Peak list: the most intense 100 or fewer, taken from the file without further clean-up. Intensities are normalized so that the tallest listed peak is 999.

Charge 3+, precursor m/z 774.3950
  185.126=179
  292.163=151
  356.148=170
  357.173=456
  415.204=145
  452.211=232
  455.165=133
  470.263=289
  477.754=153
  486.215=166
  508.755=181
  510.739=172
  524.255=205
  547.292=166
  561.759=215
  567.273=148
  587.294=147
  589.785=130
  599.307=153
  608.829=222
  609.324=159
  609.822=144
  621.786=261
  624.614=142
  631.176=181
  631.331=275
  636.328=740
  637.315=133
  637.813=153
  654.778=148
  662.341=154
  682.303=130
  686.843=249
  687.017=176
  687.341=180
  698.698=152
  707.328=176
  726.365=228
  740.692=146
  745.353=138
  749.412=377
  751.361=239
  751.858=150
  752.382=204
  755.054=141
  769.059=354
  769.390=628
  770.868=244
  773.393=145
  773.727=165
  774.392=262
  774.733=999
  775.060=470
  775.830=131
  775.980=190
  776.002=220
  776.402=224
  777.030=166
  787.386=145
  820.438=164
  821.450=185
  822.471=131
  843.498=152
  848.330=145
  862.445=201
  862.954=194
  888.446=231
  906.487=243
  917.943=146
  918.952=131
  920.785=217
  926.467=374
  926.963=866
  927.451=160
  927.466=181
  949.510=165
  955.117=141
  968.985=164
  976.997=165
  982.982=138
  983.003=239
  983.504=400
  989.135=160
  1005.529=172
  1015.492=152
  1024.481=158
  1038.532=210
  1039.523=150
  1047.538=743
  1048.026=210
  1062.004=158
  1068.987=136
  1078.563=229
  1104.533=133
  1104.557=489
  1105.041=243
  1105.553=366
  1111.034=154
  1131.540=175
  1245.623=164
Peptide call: IDQLEGD[Dehydrated]HQLIQEALIFDNK
Estimated probability: 65%
Other contenders: IDQLE[Dehydrated]GDHQLIQEALIFDNK, 20%
The fragments leave the site open.
Source protein: Alpha-actinin-1 (ACTN1, P12814)
Residues: 685-704
Measured neutral mass: 2320.163 Da
Ions assigned (best match):
- b3, 357.173
- b4, 470.263
- internal DQLE, 486.215
- b5, 599.307
- y5, 636.328
- b12++, 686.843
- b12++ 13C, 687.341
- y6, 749.412
- b13++, 751.361
- b13++ 13C, 751.858
- precursor+++, 774.392
- y13-NH3++, 776.402
- y7, 820.438
- y16-NH3++, 917.943
- y16++, 926.467
- y8, 949.510
- y17++, 983.003
- y17++ 13C, 983.504
- y18-NH3++, 1038.532
- y19++, 1104.557
- b10, 1131.540

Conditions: Sampled organism(s): Homo sapiens. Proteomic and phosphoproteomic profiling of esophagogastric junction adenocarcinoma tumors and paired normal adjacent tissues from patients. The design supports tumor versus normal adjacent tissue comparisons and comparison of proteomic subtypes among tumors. Experimental condition: material: esophagogastric junction tissue. The proteins underwent trypsin digestion. The data come from autoflex.